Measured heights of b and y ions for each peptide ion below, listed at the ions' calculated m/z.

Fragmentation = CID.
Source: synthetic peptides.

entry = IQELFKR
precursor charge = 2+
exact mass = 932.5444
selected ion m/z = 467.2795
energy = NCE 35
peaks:
175.119=90 y1
242.150=250 b2
303.214=50 y2
346.708=30 y5 2+
371.193=130 b3
410.737=290 y6 2+
450.282=320 y3
484.277=30 b4
563.366=270 y4
631.345=20 b5
692.409=999 y5
820.468=90 y6
$$$$

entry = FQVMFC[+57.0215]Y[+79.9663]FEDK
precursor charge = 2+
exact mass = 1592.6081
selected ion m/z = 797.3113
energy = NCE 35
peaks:
262.140=50 y2
276.134=490 b2
375.203=450 b3
391.182=50 y3
471.159=30 y6 2+
506.243=160 b4
538.251=150 y4
544.693=40 y7 2+
610.214=30 y8 2+
653.312=110 b5
659.748=200 y9 2+
723.777=130 y10 2+
781.280=360 y5
813.342=40 b6
941.311=360 y6
1056.372=60 b7
1088.380=969 y7
1203.440=60 b8
1219.420=999 y8
1318.488=699 y9
1332.483=130 b9
1447.510=60 b10
$$$$

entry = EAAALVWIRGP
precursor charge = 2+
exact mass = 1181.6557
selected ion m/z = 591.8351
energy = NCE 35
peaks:
173.092=110 y2
201.087=40 b2
272.124=60 b3
314.682=50 y5 2+
329.193=480 y3
343.161=80 b4
364.216=10 y6 2+
420.758=20 y7 2+
442.277=390 y4
456.245=260 b5
491.795=90 y9 2+
505.793=240 b9 2+
527.314=110 y10 2+
534.303=290 b10 2+
555.314=999 b6
628.357=869 y5
727.425=500 y6
741.393=290 b7
840.509=190 y7
854.477=360 b8
911.546=60 y8
982.583=60 y9
1010.578=639 b9
1053.620=70 y10
1067.600=110 b10
$$$$

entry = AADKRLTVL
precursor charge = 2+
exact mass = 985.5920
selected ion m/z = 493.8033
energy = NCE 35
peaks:
143.081=30 b2
231.170=110 y2
258.108=100 b3
328.198=60 b6 2+
365.253=999 y6 2+
378.722=170 b7 2+
422.766=470 y7 2+
428.256=999 b8 2+
445.302=20 y4
458.285=220 y8 2+
542.305=90 b5
601.403=180 y5
655.389=190 b6
729.498=190 y6
756.436=170 b7
844.525=160 y7
855.505=90 b8
$$$$

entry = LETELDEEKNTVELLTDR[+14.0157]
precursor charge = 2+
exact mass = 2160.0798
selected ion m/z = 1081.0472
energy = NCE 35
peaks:
304.162=10 y2
344.182=60 b3
405.209=190 y3
473.224=50 b4
518.293=210 y4
586.308=60 b5
601.841=90 y10 2+
631.377=330 y5
651.807=40 b11 2+
701.335=90 b6
730.883=50 y12 2+
760.420=440 y6
788.397=130 y13 2+
822.404=30 b14 2+
830.378=90 b7
844.939=320 y14 2+
859.488=330 y7
909.460=190 y15 2+
929.470=30 b16 2+
959.420=639 b8
960.536=999 y8
986.984=10 b17 2+
1024.505=150 y17 2+
1074.579=380 y9
1087.515=10 b9
1201.558=140 b10
1202.674=879 y10
1302.606=70 b11
1331.717=569 y11
1401.674=130 b12
1460.759=500 y12
1530.717=100 b13
1575.786=400 y13
1643.801=50 b14
1688.870=60 y14
1756.885=40 b15
1817.913=10 y15
1857.933=20 b16
1972.960=200 b17
$$$$

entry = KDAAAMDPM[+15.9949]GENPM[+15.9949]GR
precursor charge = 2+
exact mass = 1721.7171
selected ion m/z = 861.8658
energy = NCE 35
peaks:
315.166=20 b3
386.203=20 b4
457.241=20 b5
476.229=59 y4
510.716=39 y9 2+
568.229=20 y10 2+
588.281=98 b6
590.271=98 y5
633.749=39 y11 2+
672.782=39 b13 2+
703.308=960 b7
704.786=274 y13 2+
740.305=59 y14 2+
746.299=39 b14 2+
774.810=20 b15 2+
776.336=39 y7
797.818=392 y15 2+
800.361=59 b8
1020.424=999 y9
1133.460=59 b11
1135.451=118 y10
1247.503=39 b12
1266.491=59 y11
1337.528=20 y12
1479.603=39 y14
$$$$

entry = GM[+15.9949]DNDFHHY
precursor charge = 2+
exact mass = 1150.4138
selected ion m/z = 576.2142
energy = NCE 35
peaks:
182.081=54 y1
205.064=108 b2
302.137=54 y4 2+
319.140=351 y2
320.091=162 b3
417.148=135 b7 2+
434.134=54 b4
456.199=324 y3
474.186=378 y7 2+
485.677=999 b8 2+
547.703=216 y8 2+
549.161=189 b5
603.267=351 y4
696.229=54 b6
718.294=270 y5
832.337=351 y6
833.288=270 b7
947.364=702 y7
970.347=108 b8
$$$$

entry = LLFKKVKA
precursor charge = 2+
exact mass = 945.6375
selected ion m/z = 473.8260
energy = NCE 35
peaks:
218.150=40 y2
227.175=150 b2
317.218=20 y3
360.742=420 y6 2+
374.244=20 b3
417.284=310 y7 2+
429.302=999 b7 2+
445.313=130 y4
502.339=10 b4
573.408=130 y5
630.434=30 b5
720.477=500 y6
729.502=80 b6
833.561=20 y7
$$$$

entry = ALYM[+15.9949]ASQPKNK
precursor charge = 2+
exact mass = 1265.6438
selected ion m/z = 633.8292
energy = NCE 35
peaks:
261.156=160 y2
348.192=120 b3
389.251=20 y3
460.237=120 y8 2+
486.303=969 y4
495.227=90 b4
541.769=999 y9 2+
566.264=180 b5
598.311=180 y10 2+
614.362=70 y5
653.296=70 b6
701.394=320 y6
772.431=430 y7
781.355=260 b7
878.408=20 b8
919.467=240 y8
1006.503=50 b9
1082.530=100 y9
1120.546=100 b10
$$$$